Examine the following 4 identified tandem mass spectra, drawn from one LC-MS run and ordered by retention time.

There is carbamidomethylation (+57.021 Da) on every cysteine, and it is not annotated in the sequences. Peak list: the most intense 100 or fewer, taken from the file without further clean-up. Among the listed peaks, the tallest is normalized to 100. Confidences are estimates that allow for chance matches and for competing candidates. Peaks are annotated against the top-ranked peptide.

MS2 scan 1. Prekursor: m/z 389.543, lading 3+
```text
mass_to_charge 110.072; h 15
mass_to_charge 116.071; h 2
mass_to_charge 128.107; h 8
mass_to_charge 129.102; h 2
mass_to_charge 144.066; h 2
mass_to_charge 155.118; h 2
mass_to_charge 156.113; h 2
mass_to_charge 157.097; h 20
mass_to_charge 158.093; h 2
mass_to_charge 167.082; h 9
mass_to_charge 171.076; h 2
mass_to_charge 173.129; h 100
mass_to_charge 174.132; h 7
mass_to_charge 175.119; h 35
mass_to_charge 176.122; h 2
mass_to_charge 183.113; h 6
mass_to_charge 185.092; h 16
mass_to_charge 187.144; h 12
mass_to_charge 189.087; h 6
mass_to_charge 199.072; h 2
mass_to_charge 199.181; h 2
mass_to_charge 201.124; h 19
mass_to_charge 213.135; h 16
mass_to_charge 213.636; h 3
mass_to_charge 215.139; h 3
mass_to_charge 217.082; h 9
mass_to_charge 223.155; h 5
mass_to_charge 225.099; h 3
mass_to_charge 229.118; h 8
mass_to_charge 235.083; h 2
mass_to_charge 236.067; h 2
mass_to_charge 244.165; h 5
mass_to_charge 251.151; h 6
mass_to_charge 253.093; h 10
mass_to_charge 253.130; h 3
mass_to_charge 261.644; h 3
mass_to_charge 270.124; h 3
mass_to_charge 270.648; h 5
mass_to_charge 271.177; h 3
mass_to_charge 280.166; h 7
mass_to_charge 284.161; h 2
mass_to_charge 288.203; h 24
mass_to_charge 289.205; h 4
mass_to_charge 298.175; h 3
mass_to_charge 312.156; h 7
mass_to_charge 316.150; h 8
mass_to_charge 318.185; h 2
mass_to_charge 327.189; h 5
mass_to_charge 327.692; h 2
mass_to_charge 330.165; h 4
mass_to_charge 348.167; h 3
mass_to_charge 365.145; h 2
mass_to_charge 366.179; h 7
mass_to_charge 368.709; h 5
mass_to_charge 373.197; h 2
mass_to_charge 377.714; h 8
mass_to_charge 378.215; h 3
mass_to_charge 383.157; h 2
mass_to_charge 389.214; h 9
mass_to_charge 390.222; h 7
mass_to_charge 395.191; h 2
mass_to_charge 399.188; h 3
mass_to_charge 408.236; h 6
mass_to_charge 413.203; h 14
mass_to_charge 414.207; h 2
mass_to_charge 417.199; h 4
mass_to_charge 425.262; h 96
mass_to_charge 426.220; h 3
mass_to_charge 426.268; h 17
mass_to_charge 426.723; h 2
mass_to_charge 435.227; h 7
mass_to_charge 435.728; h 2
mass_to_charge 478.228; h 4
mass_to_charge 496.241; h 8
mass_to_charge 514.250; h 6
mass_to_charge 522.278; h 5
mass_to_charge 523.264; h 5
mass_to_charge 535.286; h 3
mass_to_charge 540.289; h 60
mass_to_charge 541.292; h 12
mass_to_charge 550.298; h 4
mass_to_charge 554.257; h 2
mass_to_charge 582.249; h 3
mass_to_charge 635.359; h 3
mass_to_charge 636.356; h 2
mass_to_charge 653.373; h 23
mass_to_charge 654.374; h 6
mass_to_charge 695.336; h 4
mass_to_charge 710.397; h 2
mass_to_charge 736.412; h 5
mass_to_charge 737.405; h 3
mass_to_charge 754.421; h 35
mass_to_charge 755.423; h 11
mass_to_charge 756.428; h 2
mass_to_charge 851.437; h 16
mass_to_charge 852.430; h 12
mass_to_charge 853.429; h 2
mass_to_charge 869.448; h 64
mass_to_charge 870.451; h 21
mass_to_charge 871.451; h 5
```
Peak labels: y1 +R at 175.12 | y2 +I at 288.20 | y3 +H at 425.26 | y3 2+ at 213.14 | y4 +D at 540.29 | y4 2+ at 270.65 | y5 +L at 653.37 | y5 2+ at 327.19 | y6 +T at 754.42 | y6 2+ at 377.71 | y7 +D at 869.45 | y7 2+ at 435.23 | y9 2+ +SI at 535.29 | b2 +PS at 185.09 | b3 +I at 298.18 | b4 +D at 413.20 | b5 +T at 514.25 | y1-NH3 at 158.09 | y2-NH3 at 271.18 | y3-NH3 at 408.24 | y4-H2O at 522.28 | y4-NH3 at 523.26 | y4-H2O 2+ at 261.64 | y5-H2O at 635.36 | y5-H2O 2+ at 318.19 | y6-H2O at 736.41 | y6-H2O 2+ at 368.71 | y7-H2O at 851.44 | y7-H2O 2+ at 426.22 | b2-H2O at 167.08 | b3-H2O at 280.17 | b4-H2O at 395.19 | b5-H2O at 496.24 | a2 at 157.10 | SI-CO internal at 173.13 | SI-H2O internal at 183.11 | TL-CO internal at 187.14 | DT-CO internal at 189.09 | DT-H2O internal at 199.07 | SI internal at 201.12 | TL internal at 215.14 | DT internal at 217.08 | HI-CO internal at 223.16 | DH-CO internal at 225.10 | ID internal at 229.12 | HI internal at 251.15 | DH internal at 253.09 | IDT-H2O internal at 312.16 | SID internal at 316.15 | IDT internal at 330.17 | LDH internal at 366.18 | SIDT internal at 417.20 | immonium H at 110.07 | SI-CO internal isotope at 174.13 | y1 isotope at 176.12 | y3 2+ isotope at 213.64 | y2 isotope at 289.21 | y5 2+ isotope at 327.69 | y6 2+ isotope at 378.22 | b4 isotope at 414.21 | y3 isotope at 426.27 | y7-H2O 2+ isotope at 426.72 | y7 2+ isotope at 435.73 | y4 isotope at 541.29 | y5 isotope at 654.37 | y6 isotope at 755.42 | y6 2nd isotope at 756.43 | y7 isotope at 870.45 | y7 2nd isotope at 871.45
Peptide: PSIDTLDHIR
Confidence: confident
Other candidates: none in contention
Backbone bonds with an ion: 9 of 9
Residues whose order the peaks leave open: none

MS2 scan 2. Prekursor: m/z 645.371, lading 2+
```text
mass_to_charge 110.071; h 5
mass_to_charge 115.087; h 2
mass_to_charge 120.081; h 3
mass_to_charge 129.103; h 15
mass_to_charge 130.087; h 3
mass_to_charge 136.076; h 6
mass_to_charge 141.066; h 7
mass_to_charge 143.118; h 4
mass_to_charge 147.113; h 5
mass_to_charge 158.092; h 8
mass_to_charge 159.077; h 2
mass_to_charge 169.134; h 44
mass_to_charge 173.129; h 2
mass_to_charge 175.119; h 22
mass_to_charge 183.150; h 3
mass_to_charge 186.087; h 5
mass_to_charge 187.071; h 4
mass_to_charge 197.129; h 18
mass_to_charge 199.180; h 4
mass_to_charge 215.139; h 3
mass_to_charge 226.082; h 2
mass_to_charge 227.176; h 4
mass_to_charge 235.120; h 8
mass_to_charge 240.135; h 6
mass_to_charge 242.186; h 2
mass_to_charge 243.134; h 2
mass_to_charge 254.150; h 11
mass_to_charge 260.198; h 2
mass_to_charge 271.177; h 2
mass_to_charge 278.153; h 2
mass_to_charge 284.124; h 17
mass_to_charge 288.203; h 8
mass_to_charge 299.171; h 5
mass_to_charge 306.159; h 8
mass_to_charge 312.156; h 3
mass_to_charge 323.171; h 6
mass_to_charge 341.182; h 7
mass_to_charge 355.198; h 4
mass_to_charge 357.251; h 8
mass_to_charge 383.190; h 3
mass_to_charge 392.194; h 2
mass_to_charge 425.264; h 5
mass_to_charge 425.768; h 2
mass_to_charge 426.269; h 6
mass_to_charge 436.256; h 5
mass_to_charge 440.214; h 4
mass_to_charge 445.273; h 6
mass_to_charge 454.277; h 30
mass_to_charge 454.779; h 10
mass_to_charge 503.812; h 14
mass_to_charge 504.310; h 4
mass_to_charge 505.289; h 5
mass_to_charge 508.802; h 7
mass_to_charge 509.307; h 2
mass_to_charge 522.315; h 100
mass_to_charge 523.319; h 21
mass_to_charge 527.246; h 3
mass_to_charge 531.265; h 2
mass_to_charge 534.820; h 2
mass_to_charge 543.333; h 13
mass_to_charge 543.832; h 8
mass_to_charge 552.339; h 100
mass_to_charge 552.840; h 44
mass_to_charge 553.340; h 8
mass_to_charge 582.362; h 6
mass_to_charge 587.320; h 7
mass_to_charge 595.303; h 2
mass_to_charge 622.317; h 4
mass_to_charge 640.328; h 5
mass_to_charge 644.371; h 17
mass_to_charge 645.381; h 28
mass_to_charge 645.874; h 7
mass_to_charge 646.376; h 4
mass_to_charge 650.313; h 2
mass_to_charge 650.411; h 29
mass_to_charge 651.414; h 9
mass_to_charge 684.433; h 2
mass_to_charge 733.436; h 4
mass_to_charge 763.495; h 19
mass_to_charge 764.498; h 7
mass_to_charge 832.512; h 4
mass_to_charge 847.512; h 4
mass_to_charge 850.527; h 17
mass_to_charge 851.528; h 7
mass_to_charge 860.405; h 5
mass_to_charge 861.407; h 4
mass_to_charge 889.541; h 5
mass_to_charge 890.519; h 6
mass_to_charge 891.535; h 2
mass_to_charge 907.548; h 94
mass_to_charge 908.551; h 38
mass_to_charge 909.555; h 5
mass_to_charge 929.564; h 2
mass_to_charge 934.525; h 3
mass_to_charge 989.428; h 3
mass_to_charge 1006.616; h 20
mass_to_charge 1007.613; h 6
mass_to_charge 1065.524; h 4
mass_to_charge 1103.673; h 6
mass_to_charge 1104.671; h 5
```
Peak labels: y1 +R at 175.12 | y2 +L at 288.20 | y3 +H at 425.26 | y4 +P at 522.32 | y5 +K at 650.41 | y6 +L at 763.50 | y7 +S at 850.53 | y8 +G at 907.55 | y8 2+ at 454.28 | y9 +V at 1006.62 | y9 2+ at 503.81 | y10 +P at 1103.67 | y10 2+ at 552.34 | b2 +AD at 187.07 | b3 +P at 284.12 | b4 +V at 383.19 | b5 +G at 440.21 | b6 +S at 527.25 | b7 +L at 640.33 | y1-NH3 at 158.09 | y2-NH3 at 271.18 | y4-NH3 at 505.29 | y7-H2O at 832.51 | y8-H2O at 889.54 | y8-NH3 at 890.52 | y8-H2O 2+ at 445.27 | y10-H2O 2+ at 543.33 | b7-H2O at 622.32 | a2 at 159.08 | a4 at 355.20 | PV-CO internal at 169.13 | PV internal at 197.13 | PH internal at 235.12 | LK internal at 242.19 | PVG internal at 254.15 | DPV internal at 312.16 | PVGS internal at 341.18 | SLKP internal at 426.27 | PVGSLK internal at 582.36 | immonium H at 110.07 | y8 2+ isotope at 454.78 | y9 2+ isotope at 504.31 | y4 isotope at 523.32 | y10-H2O 2+ isotope at 543.83 | y10 2+ isotope at 552.84 | y10 2+ 2nd isotope at 553.34 | y5 isotope at 651.41 | y6 isotope at 764.50 | y7 isotope at 851.53 | y8 isotope at 908.55 | y8 2nd isotope at 909.56 | y9 isotope at 1007.61 | y10 isotope at 1104.67
Peptide: ADPVGSLKPHLR
Confidence: confident
Other candidates: none in contention
Backbone bonds with an ion: 10 of 11
From protein: Transcription factor Jun (JUN, P05412)
Protein positions: 43-54
Residues whose order the peaks leave open: A1-D2

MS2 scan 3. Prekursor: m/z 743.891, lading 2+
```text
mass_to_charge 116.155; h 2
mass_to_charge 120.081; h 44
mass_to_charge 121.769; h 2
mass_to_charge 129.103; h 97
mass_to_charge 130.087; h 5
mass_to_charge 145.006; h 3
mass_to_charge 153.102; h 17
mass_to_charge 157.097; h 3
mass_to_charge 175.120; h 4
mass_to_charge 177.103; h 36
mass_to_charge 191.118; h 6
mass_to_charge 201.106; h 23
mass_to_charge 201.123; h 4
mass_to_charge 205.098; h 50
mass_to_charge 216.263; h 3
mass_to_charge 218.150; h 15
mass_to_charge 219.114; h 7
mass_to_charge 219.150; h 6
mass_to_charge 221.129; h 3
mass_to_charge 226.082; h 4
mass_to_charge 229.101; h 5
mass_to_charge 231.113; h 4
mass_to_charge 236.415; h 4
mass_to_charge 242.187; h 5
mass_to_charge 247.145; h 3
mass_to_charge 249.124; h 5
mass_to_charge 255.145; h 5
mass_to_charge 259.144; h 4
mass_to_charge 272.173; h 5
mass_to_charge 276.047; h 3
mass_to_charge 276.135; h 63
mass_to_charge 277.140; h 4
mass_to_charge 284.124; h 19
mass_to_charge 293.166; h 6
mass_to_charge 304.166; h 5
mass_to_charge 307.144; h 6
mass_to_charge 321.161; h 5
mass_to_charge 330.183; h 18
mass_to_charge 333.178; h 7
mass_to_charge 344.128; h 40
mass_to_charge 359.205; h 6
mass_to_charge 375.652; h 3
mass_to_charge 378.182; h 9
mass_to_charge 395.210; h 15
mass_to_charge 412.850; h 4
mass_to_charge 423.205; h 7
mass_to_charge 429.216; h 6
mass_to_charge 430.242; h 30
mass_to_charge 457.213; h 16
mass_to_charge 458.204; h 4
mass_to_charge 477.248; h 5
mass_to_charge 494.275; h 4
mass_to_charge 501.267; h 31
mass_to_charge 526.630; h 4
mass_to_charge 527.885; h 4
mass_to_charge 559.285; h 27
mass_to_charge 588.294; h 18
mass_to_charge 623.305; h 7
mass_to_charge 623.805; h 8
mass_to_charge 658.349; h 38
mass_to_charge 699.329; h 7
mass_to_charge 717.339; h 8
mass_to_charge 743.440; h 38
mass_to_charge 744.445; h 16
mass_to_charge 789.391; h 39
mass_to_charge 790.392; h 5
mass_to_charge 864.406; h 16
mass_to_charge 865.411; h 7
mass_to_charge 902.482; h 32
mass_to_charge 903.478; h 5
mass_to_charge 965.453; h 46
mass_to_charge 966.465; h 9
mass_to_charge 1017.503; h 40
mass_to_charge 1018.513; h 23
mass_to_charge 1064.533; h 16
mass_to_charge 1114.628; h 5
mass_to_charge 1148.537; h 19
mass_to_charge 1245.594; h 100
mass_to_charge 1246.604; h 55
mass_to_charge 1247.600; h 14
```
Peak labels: y1 +R at 175.12 | y2 +P at 272.17 | y3 +S at 359.21 | y4 +A at 430.24 | y5 +E at 559.29 | y6 +V at 658.35 | y7 +M at 789.39 | y8 +L at 902.48 | y9 +D at 1017.50 | y10 +M at 1148.54 | y11 +P at 1245.59 | y11 2+ at 623.31 | b2 +LK at 242.19 | y2-NH3 at 255.15 | PMD internal at 344.13 | PMDL internal at 457.21 | y11 2+ isotope at 623.81 | y7 isotope at 790.39 | y8 isotope at 903.48 | y9 isotope at 1018.51 | y11 isotope at 1246.60 | y11 2nd isotope at 1247.60
Peptide: LKPMDLMVEASPR
Confidence: confident
Other candidates: none in contention
Backbone bonds with an ion: 11 of 12
From protein: Serine/threonine-protein phosphatase 2A 55 kDa regulatory subunit B delta isoform (PPP2R2D, Q66LE6)
Protein positions: 163-175
Residues whose order the peaks leave open: L1-K2

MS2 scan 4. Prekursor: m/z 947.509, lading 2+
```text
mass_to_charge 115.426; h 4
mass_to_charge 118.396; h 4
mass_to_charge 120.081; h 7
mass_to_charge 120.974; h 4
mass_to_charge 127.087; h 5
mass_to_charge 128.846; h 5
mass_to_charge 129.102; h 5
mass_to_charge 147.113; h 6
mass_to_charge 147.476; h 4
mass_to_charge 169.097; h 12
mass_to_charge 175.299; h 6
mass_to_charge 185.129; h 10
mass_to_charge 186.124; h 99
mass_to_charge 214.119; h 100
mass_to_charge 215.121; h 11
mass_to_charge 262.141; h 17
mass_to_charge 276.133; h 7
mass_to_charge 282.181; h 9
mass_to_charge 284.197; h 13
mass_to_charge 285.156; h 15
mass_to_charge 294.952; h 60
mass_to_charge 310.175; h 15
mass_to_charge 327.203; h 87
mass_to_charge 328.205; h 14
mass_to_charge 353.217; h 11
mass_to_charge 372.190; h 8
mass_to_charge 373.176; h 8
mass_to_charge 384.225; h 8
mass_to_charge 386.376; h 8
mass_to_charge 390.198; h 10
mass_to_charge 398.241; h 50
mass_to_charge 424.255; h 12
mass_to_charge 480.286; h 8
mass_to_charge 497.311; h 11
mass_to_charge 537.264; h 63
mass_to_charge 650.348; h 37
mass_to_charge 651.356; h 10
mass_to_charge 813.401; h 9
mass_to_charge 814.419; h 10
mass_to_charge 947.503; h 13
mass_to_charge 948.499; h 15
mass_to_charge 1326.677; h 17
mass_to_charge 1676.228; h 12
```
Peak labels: y1 +K at 147.11 | y2 +D at 262.14 | y3 +Q at 390.20 | y4 +F at 537.26 | y5 +I at 650.35 | y6 +Y at 813.40 | y11 at 1326.68 | b2 +NV at 214.12 | b3 +I at 327.20 | b4 +A at 398.24 | b5 +V at 497.31 | y1-H2O at 129.10 | y3-H2O at 372.19 | y3-NH3 at 373.18 | b3-NH3 at 310.18 | b5-NH3 at 480.29 | a2 at 186.12 | precursor 2+ at 947.50 | IA internal at 185.13 | FQ internal at 276.13 | VIA internal at 284.20 | immonium F at 120.08 | b2 isotope at 215.12 | b3 isotope at 328.21 | y5 isotope at 651.36
Peptide: NVIAVAATNNLYIFQDK
Confidence: confident
Other candidates: none in contention
Backbone bonds with an ion: 11 of 16
From protein: Serine/threonine-protein phosphatase 2A 55 kDa regulatory subunit B delta isoform (PPP2R2D, Q66LE6)
Protein positions: 435-451
Residues whose order the peaks leave open: N1-V2, A7-L11

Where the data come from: The origin of the sample is Homo sapiens. Acquired with HCD fragmentation.